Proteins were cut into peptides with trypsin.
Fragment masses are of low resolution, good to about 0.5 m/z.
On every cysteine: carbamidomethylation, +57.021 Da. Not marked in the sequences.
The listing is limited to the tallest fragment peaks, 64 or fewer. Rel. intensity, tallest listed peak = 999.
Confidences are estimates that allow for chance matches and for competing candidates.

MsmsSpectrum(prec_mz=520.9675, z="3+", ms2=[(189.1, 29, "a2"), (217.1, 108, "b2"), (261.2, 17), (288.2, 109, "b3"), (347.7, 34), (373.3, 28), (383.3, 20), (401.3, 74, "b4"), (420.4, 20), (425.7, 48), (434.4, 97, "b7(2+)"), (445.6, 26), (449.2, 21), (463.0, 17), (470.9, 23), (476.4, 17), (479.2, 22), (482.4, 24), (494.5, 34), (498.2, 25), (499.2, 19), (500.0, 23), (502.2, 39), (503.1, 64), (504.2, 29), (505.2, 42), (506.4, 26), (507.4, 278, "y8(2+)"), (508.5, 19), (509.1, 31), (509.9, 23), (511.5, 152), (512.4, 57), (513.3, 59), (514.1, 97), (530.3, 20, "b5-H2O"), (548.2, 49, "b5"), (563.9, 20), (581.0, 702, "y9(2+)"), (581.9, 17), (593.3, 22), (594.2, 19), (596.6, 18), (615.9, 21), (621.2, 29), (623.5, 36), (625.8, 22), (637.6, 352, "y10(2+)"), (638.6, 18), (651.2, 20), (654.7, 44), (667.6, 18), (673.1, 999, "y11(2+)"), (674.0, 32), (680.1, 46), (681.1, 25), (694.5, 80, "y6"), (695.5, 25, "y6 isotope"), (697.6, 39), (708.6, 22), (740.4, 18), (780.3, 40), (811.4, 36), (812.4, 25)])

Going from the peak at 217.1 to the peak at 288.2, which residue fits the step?
Delta = 71.1; match: alanine (A) (residue mass 71.0).

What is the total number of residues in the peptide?
Number of residues: 13.

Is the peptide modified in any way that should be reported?
The answer is no.

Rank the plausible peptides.
* SEALFYRPVLLPR: 99%

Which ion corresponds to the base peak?
The ion observed at m/z 673.1 is y11(2+). It represents the last 11 residues (ALFYRPVLLPR), charge 2+.